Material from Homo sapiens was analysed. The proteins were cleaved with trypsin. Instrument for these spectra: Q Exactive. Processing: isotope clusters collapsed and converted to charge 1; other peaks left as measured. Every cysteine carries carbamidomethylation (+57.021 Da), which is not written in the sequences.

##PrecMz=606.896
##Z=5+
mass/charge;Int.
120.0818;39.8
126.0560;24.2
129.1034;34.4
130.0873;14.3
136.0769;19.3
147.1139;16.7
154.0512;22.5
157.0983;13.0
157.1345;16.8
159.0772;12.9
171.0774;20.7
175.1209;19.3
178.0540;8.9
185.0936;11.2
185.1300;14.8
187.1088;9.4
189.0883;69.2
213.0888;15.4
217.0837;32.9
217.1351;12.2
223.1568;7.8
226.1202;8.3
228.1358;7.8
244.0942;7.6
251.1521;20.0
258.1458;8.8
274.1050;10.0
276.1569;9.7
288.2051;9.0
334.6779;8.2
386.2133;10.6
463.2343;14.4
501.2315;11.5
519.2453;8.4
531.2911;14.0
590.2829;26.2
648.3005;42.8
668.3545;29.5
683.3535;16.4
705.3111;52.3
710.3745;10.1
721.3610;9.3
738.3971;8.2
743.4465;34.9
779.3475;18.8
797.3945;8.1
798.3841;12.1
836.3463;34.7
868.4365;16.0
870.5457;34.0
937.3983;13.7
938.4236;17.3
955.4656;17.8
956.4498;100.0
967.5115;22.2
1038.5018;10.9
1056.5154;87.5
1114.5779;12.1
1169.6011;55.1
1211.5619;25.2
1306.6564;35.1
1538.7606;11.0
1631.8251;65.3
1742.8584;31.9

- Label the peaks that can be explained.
  175.1209 → y1
288.2051 → y2
531.2911 → y4
668.3545 → y5
334.6779 → y5++
797.3945 → y6
868.4365 → y7
955.4656 → y8
1056.5154 → y9
1169.6011 → y10
1306.6564 → y11
710.3745 → y12++
1631.8251 → y14
217.0837 → b2
274.1050 → b3
1038.5018 → b20++
1742.8584 → y15-NH3
189.0883 → a2
463.2343 → int(PDIH)

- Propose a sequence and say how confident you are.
  SEGTARPAETGDVQPDIHLTSAEHENLR
Confidence: firm, 99%